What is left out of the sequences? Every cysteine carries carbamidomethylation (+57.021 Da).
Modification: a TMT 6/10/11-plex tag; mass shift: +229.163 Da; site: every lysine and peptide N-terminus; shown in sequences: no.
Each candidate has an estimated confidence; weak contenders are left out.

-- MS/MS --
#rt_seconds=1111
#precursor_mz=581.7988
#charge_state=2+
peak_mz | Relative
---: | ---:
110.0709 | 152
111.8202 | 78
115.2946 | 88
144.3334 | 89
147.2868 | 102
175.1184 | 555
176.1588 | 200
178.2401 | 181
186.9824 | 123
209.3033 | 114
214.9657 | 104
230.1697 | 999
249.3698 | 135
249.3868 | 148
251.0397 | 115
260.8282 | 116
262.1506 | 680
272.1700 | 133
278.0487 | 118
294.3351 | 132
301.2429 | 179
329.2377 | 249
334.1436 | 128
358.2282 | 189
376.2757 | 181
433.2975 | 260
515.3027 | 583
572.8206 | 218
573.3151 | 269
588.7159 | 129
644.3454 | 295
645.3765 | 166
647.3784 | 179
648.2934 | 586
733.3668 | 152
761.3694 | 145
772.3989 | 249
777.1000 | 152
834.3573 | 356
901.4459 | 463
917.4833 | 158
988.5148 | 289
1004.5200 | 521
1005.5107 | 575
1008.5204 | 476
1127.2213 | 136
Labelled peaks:
- whole tag, 230.1697
- y2, 262.1506
- y5, 648.2934
- b3, 515.3027
- y1, 175.1184
- b6, 901.4459
- y7, 834.3573
- b4, 644.3454
- b1, 329.2377
- b5, 772.3989
- a1, 301.2429
Match: VADEQESR (0.99)
Modified residues: only the fixed ones; Elemental formula: C44[13C]4H80N13[15N]O19; Calculated monoisotopic mass: 1161.5829 Da; Explained intensity: 45%; Bond coverage: 6 of 7; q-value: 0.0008; Organism: Felis catus

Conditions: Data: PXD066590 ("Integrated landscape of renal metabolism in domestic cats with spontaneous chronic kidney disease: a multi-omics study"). The sample originates from Felis catus. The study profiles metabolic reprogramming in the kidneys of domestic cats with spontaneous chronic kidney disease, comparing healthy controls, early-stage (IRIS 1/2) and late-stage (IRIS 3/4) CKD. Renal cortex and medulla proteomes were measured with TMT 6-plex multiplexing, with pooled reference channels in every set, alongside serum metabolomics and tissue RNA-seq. The sample: material: kidney cortex. The digesting enzyme was trypsin. For these measurements the instrument was Orbitrap Fusion Lumos.